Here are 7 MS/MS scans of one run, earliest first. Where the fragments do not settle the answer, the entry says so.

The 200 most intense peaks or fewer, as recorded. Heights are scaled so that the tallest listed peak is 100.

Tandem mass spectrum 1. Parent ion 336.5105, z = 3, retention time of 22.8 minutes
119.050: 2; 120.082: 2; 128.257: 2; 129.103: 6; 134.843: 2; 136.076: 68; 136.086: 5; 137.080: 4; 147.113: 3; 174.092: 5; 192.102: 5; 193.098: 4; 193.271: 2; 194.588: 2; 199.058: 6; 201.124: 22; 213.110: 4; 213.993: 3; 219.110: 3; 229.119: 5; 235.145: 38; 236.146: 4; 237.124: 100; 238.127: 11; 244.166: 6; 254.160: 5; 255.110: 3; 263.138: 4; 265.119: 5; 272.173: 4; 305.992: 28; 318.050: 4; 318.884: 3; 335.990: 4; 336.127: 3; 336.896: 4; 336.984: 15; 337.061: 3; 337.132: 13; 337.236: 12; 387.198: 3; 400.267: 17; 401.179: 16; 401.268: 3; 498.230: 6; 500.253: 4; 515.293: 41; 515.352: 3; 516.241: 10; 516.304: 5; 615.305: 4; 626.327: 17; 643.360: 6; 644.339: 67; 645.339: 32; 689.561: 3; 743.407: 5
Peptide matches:
1. TYVEN(+0.98)RPK (99%)
PTMs: deamidation on N5
Matched intensity: 73%
Peak assignments: 147.113 y1, 244.166 y2, 400.267 y3, 515.293 y4, 644.339 y5, 743.407 y6, 265.119 b2, 129.103 y1-H2O, 626.327 y5-H2O, 237.124 a2, 201.124 VE-CO internal, 229.119 VE internal, 235.145 YV-CO internal, 254.160 RP internal, 263.138 YV internal, 401.179 EN(+0.98)R internal, 498.230 EN(+0.98)RP internal, 136.076 Imm-Y, 137.080 Imm-Y isotope, 236.146 YV-CO internal isotope, 238.127 a2 isotope, 401.268 y3 isotope, 645.339 y5 isotope

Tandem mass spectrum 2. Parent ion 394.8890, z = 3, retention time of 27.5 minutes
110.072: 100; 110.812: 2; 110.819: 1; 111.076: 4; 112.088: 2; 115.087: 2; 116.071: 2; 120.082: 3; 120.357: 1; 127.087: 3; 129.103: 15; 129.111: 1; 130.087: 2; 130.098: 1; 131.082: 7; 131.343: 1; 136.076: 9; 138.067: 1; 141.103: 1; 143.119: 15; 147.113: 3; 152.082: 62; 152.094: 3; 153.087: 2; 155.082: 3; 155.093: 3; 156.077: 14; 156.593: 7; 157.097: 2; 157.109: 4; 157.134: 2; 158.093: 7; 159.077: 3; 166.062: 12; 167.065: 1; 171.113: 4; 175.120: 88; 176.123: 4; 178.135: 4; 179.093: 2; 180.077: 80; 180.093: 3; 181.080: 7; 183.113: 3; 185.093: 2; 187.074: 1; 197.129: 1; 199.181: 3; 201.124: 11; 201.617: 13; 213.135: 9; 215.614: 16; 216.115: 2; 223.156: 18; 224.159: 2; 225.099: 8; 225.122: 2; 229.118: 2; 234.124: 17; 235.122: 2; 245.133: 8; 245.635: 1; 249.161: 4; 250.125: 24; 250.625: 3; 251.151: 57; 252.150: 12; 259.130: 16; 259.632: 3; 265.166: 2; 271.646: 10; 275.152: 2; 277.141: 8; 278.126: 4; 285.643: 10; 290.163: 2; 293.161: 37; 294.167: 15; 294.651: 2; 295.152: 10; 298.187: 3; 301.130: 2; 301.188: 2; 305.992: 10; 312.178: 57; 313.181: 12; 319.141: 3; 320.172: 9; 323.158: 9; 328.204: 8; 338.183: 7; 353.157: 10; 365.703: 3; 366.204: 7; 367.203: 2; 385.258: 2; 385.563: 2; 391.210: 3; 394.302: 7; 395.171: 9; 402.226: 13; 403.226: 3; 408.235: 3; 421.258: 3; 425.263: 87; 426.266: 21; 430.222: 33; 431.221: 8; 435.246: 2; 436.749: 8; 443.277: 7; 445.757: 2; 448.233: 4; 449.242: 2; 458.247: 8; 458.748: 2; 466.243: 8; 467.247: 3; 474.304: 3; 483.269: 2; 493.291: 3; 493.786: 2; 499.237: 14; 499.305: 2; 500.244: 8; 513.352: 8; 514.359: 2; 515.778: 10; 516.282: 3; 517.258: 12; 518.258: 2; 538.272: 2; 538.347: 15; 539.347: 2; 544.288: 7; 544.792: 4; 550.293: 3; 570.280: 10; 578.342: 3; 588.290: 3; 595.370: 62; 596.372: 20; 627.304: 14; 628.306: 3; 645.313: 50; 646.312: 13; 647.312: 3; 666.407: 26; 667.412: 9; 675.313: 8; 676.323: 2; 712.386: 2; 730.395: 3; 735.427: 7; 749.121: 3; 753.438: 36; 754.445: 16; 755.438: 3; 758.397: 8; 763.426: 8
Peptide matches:
1. (+42.01)-HLHSAGIIHR (99%)
PTMs: acetylation on the N-terminus
Matched intensity: 76%
Peak assignments: 175.120 y1, 312.178 y2, 156.593 y2++, 425.263 y3, 213.135 y3++, 538.347 y4, 595.370 y5, 298.187 y5++, 666.407 y6, 753.438 y7, 445.757 y8++, 180.077 b1, 293.161 b2, 430.222 b3, 215.614 b3++, 517.258 b4, 259.130 b4++, 588.290 b5, 294.651 b5++, 645.313 b6, 323.158 b6++, 758.397 b7, 157.109 y1-H2O, 158.093 y1-NH3, 294.167 y2-H2O, 295.152 y2-NH3, 408.235 y3-NH3, 578.342 y5-NH3, 735.427 y7-H2O, 436.749 y8-H2O++, 493.291 y9-H2O++, 493.786 y9-NH3++, 275.152 b2-H2O, 499.237 b4-H2O, 250.125 b4-H2O++, 570.280 b5-H2O, 285.643 b5-H2O++, 627.304 b6-H2O, 152.082 a1, 265.166 a2, 402.226 a3, 131.082 SA-CO internal, 143.119 GI-CO internal, 159.077 SA internal, 171.113 GI internal, 223.156 LH-CO internal, 225.099 HS internal, 251.151 LH internal, 320.172 LHS-H2O internal, 338.183 LHS internal, 353.157 HSAG internal, 421.258 GIIH internal, 110.072 Imm-H, 112.088 Imm-R-NH3, 111.076 Imm-H isotope, 153.087 a1 isotope, 176.123 y1 isotope, 181.080 b1 isotope, 216.115 b3++ isotope, 224.159 LH-CO internal isotope, 250.625 b4-H2O++ isotope, 259.632 b4++ isotope, 313.181 y2 isotope, 403.226 a3 isotope, 426.266 y3 isotope, 500.244 b4-H2O isotope, 518.258 b4 isotope, 539.347 y4 isotope, 596.372 y5 isotope, 628.306 b6-H2O isotope, 646.312 b6 isotope, 647.312 b6 2nd isotope, 667.412 y6 isotope, 754.445 y7 isotope

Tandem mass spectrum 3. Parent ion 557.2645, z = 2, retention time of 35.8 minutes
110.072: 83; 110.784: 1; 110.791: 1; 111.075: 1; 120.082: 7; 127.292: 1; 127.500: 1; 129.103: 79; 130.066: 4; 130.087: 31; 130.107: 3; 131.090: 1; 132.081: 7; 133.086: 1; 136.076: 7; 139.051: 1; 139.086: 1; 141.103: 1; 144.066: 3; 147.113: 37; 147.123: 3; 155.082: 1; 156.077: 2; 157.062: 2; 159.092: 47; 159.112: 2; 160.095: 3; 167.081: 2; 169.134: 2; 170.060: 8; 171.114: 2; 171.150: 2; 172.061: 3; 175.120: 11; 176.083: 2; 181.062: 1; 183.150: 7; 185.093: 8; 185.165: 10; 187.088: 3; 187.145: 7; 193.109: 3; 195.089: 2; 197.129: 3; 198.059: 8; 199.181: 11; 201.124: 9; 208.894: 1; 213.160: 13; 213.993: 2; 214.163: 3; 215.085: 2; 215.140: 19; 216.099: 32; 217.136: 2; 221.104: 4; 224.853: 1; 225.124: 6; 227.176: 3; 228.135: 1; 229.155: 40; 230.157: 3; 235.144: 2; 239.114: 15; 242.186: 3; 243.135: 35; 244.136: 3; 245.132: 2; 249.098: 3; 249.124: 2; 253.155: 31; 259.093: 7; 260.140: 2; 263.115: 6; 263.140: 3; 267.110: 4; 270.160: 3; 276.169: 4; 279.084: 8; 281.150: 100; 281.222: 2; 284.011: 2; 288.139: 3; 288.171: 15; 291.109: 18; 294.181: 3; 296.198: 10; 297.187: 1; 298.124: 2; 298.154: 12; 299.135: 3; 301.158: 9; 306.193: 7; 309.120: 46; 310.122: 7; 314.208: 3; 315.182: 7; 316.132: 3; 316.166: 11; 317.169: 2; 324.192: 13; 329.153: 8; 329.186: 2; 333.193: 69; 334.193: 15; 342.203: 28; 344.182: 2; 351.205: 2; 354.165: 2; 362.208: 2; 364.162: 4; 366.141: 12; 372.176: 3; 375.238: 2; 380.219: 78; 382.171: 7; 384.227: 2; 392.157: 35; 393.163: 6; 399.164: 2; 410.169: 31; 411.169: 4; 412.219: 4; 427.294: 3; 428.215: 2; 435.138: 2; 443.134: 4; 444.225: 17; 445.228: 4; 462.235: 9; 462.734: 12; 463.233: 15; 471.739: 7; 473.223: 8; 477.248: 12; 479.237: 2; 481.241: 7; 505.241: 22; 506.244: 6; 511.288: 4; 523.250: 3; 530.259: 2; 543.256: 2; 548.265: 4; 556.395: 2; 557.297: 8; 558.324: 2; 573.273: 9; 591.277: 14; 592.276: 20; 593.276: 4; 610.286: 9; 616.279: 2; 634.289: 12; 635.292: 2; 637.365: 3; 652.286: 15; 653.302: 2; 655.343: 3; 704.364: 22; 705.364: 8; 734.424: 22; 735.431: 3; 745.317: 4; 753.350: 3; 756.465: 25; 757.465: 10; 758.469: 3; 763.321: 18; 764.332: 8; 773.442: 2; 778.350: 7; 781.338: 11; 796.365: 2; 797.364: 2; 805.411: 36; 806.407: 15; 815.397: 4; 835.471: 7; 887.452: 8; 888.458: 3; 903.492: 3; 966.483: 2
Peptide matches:
1. (+42.01)-EHTIEEWK (99%)
PTMs: acetylation on the N-terminus
Matched intensity: 50%
Peak assignments: 147.113 y1, 333.193 y2, 462.235 y3, 591.277 y4, 704.364 y5, 805.411 y6, 471.739 y7++, 172.061 b1, 309.120 b2, 410.169 b3, 523.250 b4, 781.338 b6, 129.103 y1-H2O, 130.087 y1-NH3, 315.182 y2-H2O, 316.166 y2-NH3, 444.225 y3-H2O, 573.273 y4-H2O, 462.734 y7-H2O++, 291.109 b2-H2O, 392.157 b3-H2O, 505.241 b4-H2O, 634.289 b5-H2O, 763.321 b6-H2O, 144.066 a1, 382.171 a3, 548.265 p-H2O++, 187.145 TI-CO internal, 197.129 TI-H2O internal, 215.140 TI internal, 221.104 HT-H2O internal, 225.124 IE-H2O internal, 239.114 HT internal, 243.135 IE internal, 259.093 EE internal, 316.132 EW internal, 344.182 TIE internal, 354.165 IEE-H2O internal, 372.176 IEE internal, 473.223 TIEE internal, 481.241 HTIE internal, 110.072 Imm-H, 159.092 Imm-W, 111.075 Imm-H isotope, 130.107 y1-H2O isotope, 131.090 y1-NH3 isotope, 160.095 Imm-W isotope, 244.136 IE internal isotope, 310.122 b2 isotope, 317.169 y2-NH3 isotope, 334.193 y2 isotope, 393.163 b3-H2O isotope, 411.169 b3 isotope, 445.228 y3-H2O isotope, 506.244 b4-H2O isotope, 635.292 b5-H2O isotope, 705.364 y5 isotope

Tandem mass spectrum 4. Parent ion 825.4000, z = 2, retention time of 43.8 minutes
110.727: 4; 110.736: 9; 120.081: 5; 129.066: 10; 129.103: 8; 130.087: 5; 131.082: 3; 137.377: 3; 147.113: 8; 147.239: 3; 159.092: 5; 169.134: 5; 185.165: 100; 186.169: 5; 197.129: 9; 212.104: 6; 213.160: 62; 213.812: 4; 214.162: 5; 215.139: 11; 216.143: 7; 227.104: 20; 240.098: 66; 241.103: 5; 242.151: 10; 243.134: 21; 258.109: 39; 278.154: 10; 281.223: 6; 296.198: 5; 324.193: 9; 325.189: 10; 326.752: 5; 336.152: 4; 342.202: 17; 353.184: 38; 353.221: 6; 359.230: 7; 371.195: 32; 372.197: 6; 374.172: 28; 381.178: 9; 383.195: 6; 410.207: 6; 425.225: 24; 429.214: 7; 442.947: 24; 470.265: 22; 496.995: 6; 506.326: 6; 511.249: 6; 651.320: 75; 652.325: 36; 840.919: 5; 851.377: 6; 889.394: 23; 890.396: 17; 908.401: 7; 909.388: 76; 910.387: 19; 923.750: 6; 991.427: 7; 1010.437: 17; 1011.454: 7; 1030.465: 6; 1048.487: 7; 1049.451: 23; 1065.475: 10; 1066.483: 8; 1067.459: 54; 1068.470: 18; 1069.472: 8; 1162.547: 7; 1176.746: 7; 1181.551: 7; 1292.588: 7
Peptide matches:
1. VIEQ(+0.98)LGTPC(+57.02)PEFMK (75%)
2. VIEQLGTPC(+57.02)PEFMK as its M+1 isotope (25%)
The 1 Da shift has two readings: isotope or deamidation.
Peak assignments, taking the likeliest candidate: 147.113 y1, 278.154 y2, 425.225 y3, 651.320 y5, 908.401 y7, 213.160 b2, 342.202 b3, 129.103 y1-H2O, 130.087 y1-NH3, 1049.451 y9-NH3, 324.193 b3-H2O, 185.165 a2, 374.172 PEF internal, 120.081 Imm-F, 186.169 a2 isotope, 214.162 b2 isotope, 652.325 y5 isotope

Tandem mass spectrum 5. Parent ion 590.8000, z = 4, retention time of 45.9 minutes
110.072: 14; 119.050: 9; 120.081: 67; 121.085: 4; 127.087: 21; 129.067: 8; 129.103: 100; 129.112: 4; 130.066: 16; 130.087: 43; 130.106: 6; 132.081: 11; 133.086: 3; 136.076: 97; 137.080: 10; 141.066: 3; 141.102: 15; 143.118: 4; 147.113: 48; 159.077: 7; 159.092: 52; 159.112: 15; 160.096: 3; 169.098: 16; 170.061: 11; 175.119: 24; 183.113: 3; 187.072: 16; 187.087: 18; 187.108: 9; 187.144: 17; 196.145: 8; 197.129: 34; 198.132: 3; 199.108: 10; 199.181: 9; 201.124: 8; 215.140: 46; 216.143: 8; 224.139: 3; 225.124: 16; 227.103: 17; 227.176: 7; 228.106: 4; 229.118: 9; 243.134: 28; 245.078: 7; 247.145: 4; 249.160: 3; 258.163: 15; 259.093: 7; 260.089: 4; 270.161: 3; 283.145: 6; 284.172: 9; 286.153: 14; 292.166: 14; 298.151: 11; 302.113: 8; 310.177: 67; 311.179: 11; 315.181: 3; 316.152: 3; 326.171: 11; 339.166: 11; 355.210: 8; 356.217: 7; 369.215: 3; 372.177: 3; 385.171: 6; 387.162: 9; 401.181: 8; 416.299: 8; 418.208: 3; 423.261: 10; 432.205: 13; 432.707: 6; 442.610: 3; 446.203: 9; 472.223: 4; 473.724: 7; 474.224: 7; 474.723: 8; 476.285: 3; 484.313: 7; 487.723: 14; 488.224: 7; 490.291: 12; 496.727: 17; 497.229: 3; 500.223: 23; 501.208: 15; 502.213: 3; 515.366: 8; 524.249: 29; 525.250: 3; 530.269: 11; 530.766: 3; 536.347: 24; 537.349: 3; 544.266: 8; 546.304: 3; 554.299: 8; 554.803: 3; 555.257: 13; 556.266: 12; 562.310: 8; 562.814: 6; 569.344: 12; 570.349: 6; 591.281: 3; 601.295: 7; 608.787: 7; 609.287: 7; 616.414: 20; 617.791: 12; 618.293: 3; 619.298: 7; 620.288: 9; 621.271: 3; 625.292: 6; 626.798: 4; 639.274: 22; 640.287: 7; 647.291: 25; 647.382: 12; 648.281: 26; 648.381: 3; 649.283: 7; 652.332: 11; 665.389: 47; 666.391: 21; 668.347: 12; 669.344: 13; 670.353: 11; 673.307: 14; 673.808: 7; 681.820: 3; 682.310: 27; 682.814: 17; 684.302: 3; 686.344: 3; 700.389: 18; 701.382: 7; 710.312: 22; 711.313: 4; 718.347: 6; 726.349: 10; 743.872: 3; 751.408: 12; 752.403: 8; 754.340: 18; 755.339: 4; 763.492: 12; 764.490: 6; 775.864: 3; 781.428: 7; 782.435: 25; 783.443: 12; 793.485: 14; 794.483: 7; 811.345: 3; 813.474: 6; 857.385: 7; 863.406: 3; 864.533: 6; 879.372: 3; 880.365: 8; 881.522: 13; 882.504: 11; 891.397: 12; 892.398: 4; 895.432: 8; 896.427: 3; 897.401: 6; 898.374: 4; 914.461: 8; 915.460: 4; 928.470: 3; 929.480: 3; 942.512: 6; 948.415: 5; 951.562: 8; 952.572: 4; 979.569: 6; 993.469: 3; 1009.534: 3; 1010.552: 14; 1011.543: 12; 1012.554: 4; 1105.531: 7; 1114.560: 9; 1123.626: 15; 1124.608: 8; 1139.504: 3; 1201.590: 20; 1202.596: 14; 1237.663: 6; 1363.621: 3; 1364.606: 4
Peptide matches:
1. Q(+0.98)LDEREHTIEEWKELIYK (90%)
2. QLDEREHTIEEWKELIYK as its M+1 isotope (5%)
The 1 Da shift has two readings: isotope or deamidation.
PTMs: deamidation on Q1
Matched intensity: 40%
Peak assignments, taking the likeliest candidate: 147.113 y1, 310.177 y2, 423.261 y3, 536.347 y4, 665.389 y5, 793.485 y6, 979.569 y7, 490.291 y7++, 668.347 y15+++, 530.269 y16++++, 243.134 b2, 626.798 b10++, 129.103 y1-H2O, 130.087 y1-NH3, 292.166 y2-H2O, 647.382 y5-H2O, 225.124 b2-H2O, 625.292 b5-H2O, 754.340 b6-H2O, 891.397 b7-H2O, 446.203 b7-H2O++, 496.727 b8-H2O++, 1105.531 b9-H2O, 617.791 b10-H2O++, 1363.621 b11-H2O, 1364.606 b11-NH3, 682.310 b11-H2O++, 215.140 a2, 356.217 ELI internal, 372.177 IEE internal, 401.181 DER internal, 484.313 KELI internal, 110.072 Imm-H, 129.112 Imm-R, 136.076 Imm-Y, 159.092 Imm-W, 137.080 Imm-Y isotope, 160.096 Imm-W isotope, 216.143 a2 isotope, 311.179 y2 isotope, 497.229 b8-H2O++ isotope, 537.349 y4 isotope, 618.293 b10-H2O++ isotope, 648.381 y5-H2O isotope, 666.391 y5 isotope, 682.814 b11-H2O++ isotope, 755.339 b6-H2O isotope, 794.483 y6 isotope, 892.398 b7-H2O isotope

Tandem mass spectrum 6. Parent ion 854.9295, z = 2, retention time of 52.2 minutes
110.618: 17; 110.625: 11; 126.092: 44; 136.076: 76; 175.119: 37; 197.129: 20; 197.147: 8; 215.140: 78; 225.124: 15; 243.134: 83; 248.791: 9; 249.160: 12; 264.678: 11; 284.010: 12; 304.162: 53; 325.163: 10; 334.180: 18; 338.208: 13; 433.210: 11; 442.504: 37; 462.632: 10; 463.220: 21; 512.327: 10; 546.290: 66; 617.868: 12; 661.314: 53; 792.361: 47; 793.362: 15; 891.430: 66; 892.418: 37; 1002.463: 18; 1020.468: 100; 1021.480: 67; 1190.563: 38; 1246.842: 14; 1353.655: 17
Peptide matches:
1. ELIYK(+42.01)EVMDLEER (99%)
PTMs: acetylation on K5
Matched intensity: 75%
Peak assignments: 175.119 y1, 304.162 y2, 433.210 y3, 546.290 y4, 661.314 y5, 792.361 y6, 891.430 y7, 1020.468 y8, 1190.563 y9, 1353.655 y10, 243.134 b2, 1002.463 y8-H2O, 225.124 b2-H2O, 338.208 b3-H2O, 215.140 a2, 334.180 YK(+42.01) internal, 463.220 YK(+42.01)E internal, 126.092 Imm-K(ac)-NH3, 136.076 Imm-Y, 793.362 y6 isotope

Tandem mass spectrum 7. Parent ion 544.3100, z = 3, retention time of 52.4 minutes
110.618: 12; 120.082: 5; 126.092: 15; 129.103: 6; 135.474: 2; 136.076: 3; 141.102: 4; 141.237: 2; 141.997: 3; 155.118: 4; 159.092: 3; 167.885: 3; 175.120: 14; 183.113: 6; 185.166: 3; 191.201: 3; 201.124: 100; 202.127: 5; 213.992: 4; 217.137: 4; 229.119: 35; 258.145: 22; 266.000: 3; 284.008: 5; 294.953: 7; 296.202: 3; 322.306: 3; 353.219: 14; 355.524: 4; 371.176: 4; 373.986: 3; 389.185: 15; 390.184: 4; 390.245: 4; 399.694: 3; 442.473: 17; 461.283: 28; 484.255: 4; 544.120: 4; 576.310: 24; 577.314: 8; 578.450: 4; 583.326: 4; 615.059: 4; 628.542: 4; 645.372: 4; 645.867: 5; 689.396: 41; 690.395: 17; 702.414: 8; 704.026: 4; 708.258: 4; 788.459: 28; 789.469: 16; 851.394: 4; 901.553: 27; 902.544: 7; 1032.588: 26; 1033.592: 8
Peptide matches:
1. DLLSK(+42.01)MLVIDASKR (60%)
2. (+42.01)-DLLSKMLVIDASKR (30%)
The doubt is over which residue is modified.
Peak assignments, taking the likeliest candidate: 175.120 y1, 390.245 y3, 461.283 y4, 576.310 y5, 689.396 y6, 788.459 y7, 901.553 y8, 1032.588 y9, 645.372 y11++, 229.119 b2, 201.124 a2, 258.145 SK(+42.01) internal, 371.176 SK(+42.01)M-H2O internal, 389.185 SK(+42.01)M internal, 126.092 Imm-K(ac)-NH3, 202.127 a2 isotope, 577.314 y5 isotope, 690.395 y6 isotope, 789.469 y7 isotope, 1033.592 y9 isotope

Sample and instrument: The material is from Homo sapiens. The enzyme used for digestion was trypsin. MS2 fragmentation method: HCD.